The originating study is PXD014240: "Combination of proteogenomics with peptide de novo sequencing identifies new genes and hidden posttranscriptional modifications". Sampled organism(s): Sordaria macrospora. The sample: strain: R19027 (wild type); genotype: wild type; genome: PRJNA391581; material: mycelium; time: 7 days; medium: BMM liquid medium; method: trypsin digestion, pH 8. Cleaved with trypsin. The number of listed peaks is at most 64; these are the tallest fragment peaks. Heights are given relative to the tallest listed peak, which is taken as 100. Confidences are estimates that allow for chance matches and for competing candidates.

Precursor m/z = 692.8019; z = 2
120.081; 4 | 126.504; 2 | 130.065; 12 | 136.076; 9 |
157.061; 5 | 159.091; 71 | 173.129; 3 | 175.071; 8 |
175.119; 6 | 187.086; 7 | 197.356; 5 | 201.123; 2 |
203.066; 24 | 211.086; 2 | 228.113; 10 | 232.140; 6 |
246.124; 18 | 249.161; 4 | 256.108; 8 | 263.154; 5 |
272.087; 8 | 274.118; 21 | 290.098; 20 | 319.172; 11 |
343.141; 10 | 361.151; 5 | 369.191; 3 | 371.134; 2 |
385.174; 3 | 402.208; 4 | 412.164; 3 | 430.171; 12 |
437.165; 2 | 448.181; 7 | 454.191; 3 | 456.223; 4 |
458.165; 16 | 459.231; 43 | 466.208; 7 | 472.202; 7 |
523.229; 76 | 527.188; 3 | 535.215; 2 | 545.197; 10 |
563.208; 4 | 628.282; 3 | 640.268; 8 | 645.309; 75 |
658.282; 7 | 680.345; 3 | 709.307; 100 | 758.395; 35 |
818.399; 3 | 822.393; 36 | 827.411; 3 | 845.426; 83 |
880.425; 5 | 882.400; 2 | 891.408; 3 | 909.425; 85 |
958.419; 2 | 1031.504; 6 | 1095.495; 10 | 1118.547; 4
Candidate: SDSWSLWGM[+15.9949]SGR
Estimated confidence: almost certain, 99%
Mods: oxidation on M9
Calculated monoisotopic mass: 1383.5877 Da
Precursor error: +1.1 ppm
Explained intensity: 85%
Protein match: BTB domain-containing protein (SMACR_07310, A0A8S8ZHR1)
Residues: 1872-1883
Protein's organism: Sordaria macrospora
Annotation:
W immonium: 159.09
int. SL-CO: 173.13
a2: 175.07
y1: 175.12
int. SL: 201.12
b2: 203.07
y2: 232.14
int. SW-CO: 246.12
int. SW-H2O: 256.11
b3-H2O: 272.09
int. SW: 274.12
b3: 290.10
y3: 319.17
int. SWS-H2O: 343.14
int. SWS: 361.15
y4-CH4SO: 402.21
b4-H2O: 458.17
y5-CH4SO: 459.23
y4: 466.21
y5: 523.23
a5: 535.22
b5-H2O: 545.20
b5: 563.21
y6-CH4SO: 645.31
b6-H2O: 658.28
y6: 709.31
y7-CH4SO: 758.40
y7: 822.39
y8-CH4SO: 845.43
y8-H2O: 891.41
y8: 909.43
y9-CH4SO: 1031.50
y9: 1095.50